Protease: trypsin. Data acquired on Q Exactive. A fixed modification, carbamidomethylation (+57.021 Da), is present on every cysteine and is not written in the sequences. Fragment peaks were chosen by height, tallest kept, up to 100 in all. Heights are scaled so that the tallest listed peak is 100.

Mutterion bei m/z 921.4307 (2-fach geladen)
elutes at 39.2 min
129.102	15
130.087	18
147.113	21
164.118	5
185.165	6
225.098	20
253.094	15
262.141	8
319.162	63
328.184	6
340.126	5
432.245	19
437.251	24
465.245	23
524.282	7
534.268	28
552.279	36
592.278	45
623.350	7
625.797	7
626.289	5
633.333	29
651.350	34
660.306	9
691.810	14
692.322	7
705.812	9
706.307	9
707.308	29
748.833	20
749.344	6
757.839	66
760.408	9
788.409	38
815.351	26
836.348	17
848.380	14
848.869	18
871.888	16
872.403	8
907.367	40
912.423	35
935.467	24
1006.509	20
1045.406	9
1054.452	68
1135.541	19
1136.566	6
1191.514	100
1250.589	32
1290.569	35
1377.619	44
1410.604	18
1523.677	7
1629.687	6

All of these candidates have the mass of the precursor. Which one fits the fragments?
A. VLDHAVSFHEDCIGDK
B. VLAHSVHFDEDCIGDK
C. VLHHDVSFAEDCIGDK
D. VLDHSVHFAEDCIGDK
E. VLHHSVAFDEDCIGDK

VLDHSVHFAEDCIGDK, listed as D.

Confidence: almost certain
Matched peaks: y1-H2O = 129.102 | y1-NH3 = 130.087 | y1 = 147.113 | a2 = 185.165 | HS internal = 225.098 | DH internal = 253.094 | y2 = 262.141 | y3 = 319.162 | b3 = 328.184 | DHS internal = 340.126 | y4 = 432.245 | a4 = 437.251 | b4 = 465.245 | a5 = 524.282 | b5-H2O = 534.268 | b5 = 552.279 | y5 = 592.278 | a6 = 623.350 | b11++ = 625.797 | b6-H2O = 633.333 | b6 = 651.350 | b12++ = 705.812 | b12++ isotope = 706.307 | y6 = 707.308 | y13-H2O++ = 748.833 | y13++ = 757.839 | a7 = 760.408 | b7 = 788.409 | y14++ = 815.351 | y7 = 836.348 | b15++ = 848.380 | y15++ = 871.888 | y8 = 907.367 | parent-H2O++ = 912.423 | b8 = 935.467 | b9 = 1006.509 | y9 = 1054.452 | b10 = 1135.541 | y10 = 1191.514 | b11 = 1250.589 | y11 = 1290.569 | y12 = 1377.619 | b12 = 1410.604 | b13 = 1523.677 | y14 = 1629.687